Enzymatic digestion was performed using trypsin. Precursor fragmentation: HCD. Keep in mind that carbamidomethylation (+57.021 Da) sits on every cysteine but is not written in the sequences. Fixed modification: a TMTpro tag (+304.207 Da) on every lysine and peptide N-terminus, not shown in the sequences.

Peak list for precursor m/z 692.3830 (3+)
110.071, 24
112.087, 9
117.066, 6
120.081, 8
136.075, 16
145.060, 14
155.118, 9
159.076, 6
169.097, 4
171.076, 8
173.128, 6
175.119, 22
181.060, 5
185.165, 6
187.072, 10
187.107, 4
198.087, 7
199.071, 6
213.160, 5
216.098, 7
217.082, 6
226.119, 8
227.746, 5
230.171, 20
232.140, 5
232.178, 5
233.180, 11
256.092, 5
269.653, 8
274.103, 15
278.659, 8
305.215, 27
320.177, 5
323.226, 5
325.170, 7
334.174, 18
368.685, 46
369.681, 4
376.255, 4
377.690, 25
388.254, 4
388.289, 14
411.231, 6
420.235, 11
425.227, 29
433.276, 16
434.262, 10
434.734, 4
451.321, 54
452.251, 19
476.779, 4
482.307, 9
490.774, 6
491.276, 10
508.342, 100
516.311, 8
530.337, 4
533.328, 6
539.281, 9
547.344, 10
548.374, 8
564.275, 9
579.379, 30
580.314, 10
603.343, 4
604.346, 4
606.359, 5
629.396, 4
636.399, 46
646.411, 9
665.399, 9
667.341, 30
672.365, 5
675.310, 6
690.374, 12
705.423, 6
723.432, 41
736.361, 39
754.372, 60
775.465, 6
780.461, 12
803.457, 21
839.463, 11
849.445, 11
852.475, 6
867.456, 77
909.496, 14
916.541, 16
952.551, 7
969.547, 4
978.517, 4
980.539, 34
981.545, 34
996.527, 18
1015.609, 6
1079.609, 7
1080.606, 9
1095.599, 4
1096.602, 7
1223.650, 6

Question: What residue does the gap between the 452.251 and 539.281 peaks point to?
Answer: Between the peaks lies a gap of 87.030, matching serine (S), for which the residue mass is 87.032.

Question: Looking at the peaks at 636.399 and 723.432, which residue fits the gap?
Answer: Observed difference: 87.033. Matching residue: serine (S). Residue mass: 87.032.

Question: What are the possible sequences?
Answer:
* M[+15.9949]SQSIIVSGESGAGK: 99%

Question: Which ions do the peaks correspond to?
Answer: 508.342 -> y2, 867.456 -> b5, 754.372 -> b4, 451.321 -> y1, 636.399 -> y4, 723.432 -> y5, 736.361 -> b4-H2O, 981.545 -> b6 13C, 980.539 -> b6, 667.341 -> b3, 579.379 -> y3, 305.215 -> tag ion, 803.457 -> b5-CH4SO, 452.251 -> b1, 996.527 -> y8, 916.541 -> b6-CH4SO, 274.103 -> int SGE, 145.060 -> int SG, 909.496 -> y7, 690.374 -> b4-CH4SO, 849.445 -> b5-H2O, 839.463 -> a5, 187.072 -> int GE, 539.281 -> b2, 1080.606 -> b7 13C, 952.551 -> a6, 1079.609 -> b7, 216.098 -> int SQ, 198.087 -> int SQ-H2O, 185.165 -> int IV-CO, 1015.609 -> b7-CH4SO, 117.066 -> int SG-CO, 159.076 -> int GE-CO, 217.082 -> int ES, 199.071 -> int ES-H2O, 705.423 -> y5-H2O, 852.475 -> y6, 256.092 -> int SGE-H2O, 213.160 -> int IV, 603.343 -> b3-CH4SO, 978.517 -> y8-H2O, 187.107 -> int VS, 1095.599 -> y9, 169.097 -> int VS-H2O

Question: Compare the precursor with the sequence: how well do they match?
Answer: The calculated m/z is 692.3815, so the error is +2.2 ppm.

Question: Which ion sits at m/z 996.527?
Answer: The ion y8 accounts for m/z 996.527: the last 8 residues (SGESGAGK), charge 1+.

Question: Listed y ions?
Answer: y1, y2, y3, y4, y5, y6, y7, y8 and y9.